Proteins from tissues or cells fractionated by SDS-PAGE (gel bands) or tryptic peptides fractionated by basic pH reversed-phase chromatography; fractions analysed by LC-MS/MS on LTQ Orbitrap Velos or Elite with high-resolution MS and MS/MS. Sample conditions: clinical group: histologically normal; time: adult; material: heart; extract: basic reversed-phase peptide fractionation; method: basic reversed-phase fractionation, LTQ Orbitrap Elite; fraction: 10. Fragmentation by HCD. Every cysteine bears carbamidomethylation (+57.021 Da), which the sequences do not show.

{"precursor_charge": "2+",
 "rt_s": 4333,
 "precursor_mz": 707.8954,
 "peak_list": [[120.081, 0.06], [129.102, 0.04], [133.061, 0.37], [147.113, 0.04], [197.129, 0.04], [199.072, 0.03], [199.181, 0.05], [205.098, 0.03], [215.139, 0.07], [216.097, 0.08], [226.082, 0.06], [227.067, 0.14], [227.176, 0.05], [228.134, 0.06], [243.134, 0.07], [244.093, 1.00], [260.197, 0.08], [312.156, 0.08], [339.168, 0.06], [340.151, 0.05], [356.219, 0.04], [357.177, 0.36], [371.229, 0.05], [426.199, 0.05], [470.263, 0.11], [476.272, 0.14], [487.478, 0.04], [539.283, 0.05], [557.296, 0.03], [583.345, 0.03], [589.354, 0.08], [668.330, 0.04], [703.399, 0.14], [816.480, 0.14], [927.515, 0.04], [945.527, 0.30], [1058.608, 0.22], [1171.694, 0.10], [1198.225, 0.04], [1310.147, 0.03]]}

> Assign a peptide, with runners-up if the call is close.
DQLIEINLSELK (prob. 99%)

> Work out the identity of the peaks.
129.102 -> y1-18, 147.113 -> y1, 199.181 -> LI-28 internal, 215.139 -> IE-28 internal, 216.097 -> a2, 226.082 -> b2-18, 227.067 -> b2-17, 227.176 -> LI internal, 228.134 -> IN internal, 243.134 -> IE internal, 244.093 -> b2, 260.197 -> y2, 339.168 -> b3-18, 340.151 -> b3-17, 356.219 -> LIE internal, 357.177 -> b3, 371.229 -> y3-18, 470.263 -> b4, 476.272 -> y4, 589.354 -> y5, 703.399 -> y6, 816.480 -> y7, 927.515 -> y8-18, 945.527 -> y8, 1058.608 -> y9, 1171.694 -> y10

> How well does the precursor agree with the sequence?
That is an error of +3.3 ppm, since the calculated m/z is 707.8930.

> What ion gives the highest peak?
The peak at m/z 244.093 is assigned to b2, which represents the first 2 residues (DQ), charge 1+.

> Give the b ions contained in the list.
b2, b3 and b4.

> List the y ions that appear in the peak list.
y1, y2, y4, y5, y6, y7, y8, y9 and y10.